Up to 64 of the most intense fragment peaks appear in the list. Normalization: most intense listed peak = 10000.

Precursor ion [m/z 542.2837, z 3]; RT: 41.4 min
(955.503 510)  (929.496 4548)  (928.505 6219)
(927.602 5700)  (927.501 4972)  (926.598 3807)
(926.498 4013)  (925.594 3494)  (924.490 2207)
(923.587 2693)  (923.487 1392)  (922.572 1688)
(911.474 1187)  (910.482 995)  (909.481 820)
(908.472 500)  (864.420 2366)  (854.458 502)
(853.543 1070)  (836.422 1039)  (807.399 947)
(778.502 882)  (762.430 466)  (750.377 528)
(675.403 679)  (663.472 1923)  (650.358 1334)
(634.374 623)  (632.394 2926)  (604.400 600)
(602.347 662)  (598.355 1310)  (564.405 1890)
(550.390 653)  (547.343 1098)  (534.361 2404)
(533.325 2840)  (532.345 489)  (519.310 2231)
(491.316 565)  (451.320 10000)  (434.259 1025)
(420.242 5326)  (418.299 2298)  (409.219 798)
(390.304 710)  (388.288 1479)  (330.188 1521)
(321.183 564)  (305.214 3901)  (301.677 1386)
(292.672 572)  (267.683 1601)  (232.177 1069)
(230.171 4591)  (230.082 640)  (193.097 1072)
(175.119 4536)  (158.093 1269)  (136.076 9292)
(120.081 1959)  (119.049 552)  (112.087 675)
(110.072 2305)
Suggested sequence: [TMTpro]-LDC[Carbamidomethyl]GGGYM[Oxidation]K[TMTpro]
Assignment confidence: high, 99%
Not ruled out: none
Elemental formula: C57[13C]14H115N13[15N]4O21S2
Calculated monoisotopic mass: 1623.8246 Da
Intensity explained: 26%
Bonds covered: 7 of 8
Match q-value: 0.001
Stretches of unproven order: C3-G4
Ions assigned: 136.08: immonium Y, 305.21: tag ion, 390.30: a1, 418.30: b1, 451.32: y1, 533.33: b2, 598.36: y2, 750.38: b4, 807.40: b5, 836.42: a6, 864.42: b6

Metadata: The sample is from Arabidopsis thaliana. enzyme=trypsin. MS/MS on Q Exactive HF, fragmentation by HCD.